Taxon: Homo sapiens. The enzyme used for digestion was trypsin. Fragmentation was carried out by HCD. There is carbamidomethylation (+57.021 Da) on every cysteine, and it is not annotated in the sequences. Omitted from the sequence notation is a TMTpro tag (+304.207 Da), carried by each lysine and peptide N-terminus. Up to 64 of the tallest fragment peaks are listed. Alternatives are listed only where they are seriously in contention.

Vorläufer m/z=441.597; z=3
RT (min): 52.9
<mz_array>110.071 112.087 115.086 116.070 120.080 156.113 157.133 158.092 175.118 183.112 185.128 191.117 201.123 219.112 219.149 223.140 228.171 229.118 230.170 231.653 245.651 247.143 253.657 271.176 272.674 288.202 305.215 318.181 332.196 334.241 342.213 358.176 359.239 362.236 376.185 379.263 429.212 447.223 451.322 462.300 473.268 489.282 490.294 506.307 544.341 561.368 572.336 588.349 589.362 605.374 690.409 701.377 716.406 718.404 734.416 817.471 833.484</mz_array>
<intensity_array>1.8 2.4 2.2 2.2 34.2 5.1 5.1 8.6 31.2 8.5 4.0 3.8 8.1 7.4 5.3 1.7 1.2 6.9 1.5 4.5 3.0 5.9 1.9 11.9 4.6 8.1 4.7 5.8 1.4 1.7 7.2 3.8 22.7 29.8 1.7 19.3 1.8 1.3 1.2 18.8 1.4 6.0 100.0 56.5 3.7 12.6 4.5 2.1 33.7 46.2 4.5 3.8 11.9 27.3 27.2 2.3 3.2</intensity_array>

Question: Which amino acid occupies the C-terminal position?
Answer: It is arginine (R).

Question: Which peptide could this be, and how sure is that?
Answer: GQVEVFALR
Confidence: 99%
Competing matches: nothing close

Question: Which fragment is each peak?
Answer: y1 at 175.118, y2 at 288.202, y3 at 359.239, y4 at 506.307, y4++ at 253.657, y5 at 605.374, y6 at 734.416, y7 at 833.484, b1 at 362.236, b2 at 490.294, b3 at 589.362, b4 at 718.404, b5 at 817.471, y1-NH3 at 158.092, y2-NH3 at 271.176, y3-NH3 at 342.213, y4-NH3 at 489.282, y5-NH3 at 588.349, y6-H2O at 716.406, b2-NH3 at 473.268, b3-NH3 at 572.336, b4-NH3 at 701.377, a1 at 334.241, a2 at 462.300, a3 at 561.368, a4 at 690.409, AL-CO internal at 157.133, AL internal at 185.128, FA-CO internal at 191.117, VE-CO internal at 201.123, FA internal at 219.112, VF-CO internal at 219.149, VE internal at 229.118, VF internal at 247.143, VFA internal at 318.181, FAL internal at 332.196, EVF-H2O internal at 358.176, EVF internal at 376.185, EVFA internal at 447.223, R-NH3 immonium at 112.087, F immonium at 120.080, tag ion at 305.215

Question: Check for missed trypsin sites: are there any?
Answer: The peptide contains none.

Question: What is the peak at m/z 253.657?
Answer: It is y4++ at m/z 253.657: the last 4 residues (FALR), charge 2+.